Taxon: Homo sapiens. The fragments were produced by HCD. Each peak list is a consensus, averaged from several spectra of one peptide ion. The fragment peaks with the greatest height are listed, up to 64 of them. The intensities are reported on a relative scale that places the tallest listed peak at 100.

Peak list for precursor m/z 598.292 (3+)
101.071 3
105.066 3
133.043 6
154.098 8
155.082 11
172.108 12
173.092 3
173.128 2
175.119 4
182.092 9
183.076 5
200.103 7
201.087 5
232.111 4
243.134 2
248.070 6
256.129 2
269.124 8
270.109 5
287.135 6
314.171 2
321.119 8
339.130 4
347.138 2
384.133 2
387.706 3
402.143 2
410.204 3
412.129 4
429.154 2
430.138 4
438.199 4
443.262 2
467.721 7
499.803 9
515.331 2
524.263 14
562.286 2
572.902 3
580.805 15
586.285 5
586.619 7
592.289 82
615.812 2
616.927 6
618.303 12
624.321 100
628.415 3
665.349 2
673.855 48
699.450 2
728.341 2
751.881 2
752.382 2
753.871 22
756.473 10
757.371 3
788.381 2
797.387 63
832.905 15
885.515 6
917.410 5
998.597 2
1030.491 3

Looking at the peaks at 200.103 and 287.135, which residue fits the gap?
The gap is 87.032, which matches serine (S), residue mass 87.032.

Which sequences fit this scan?
QASC[Carbamidomethyl]VSLLC[Carbamidomethyl]RPVC[Carbamidomethyl]SR 99%

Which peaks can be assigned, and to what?
a_1 at 101.07; immonium C(cam) at 133.04; a_2 at 172.11; y_1 at 175.12; b_2-H2O at 182.09; b_2-NH3 at 183.08; b_2 at 200.10; SC[Carbamidomethyl] internal at 248.07; b_3-H2O at 269.12; b_3-NH3 at 270.11; b_3 at 287.14; SC[Carbamidomethyl]V internal at 347.14; y_6^2 at 387.71; b_4-H2O at 429.15; b_4-NH3 at 430.14; y_7^2 at 467.72; y_8^2 at 524.26; y_9^2 at 580.81; prec-H2O^3 at 592.29; y_10-NH3^2 at 615.81; y_5 at 618.30; y_10^2 at 624.32; y_11-NH3^2 at 665.35; y_11^2 at 673.86; b_7-H2O at 728.34; y_12^2 at 753.87; y_6-NH3 at 757.37; y_13-H2O^2 at 788.38; y_13^2 at 797.39; y_14^2 at 832.91; y_7-NH3 at 917.41; y_8-NH3 at 1030.49

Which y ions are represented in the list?
y1, y5, y6, y7, y8, y9, y10, y11, y12, y13 and y14.

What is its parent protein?
Keratin-associated protein 10-9 (KRTAP10-9, P60411), residues 264 to 278.

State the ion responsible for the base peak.
The peak at m/z 624.321 comes from y_10^2, that is, the last 10 residues (SLLCRPVCSR), charge 2+.

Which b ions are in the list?
b2 and b3.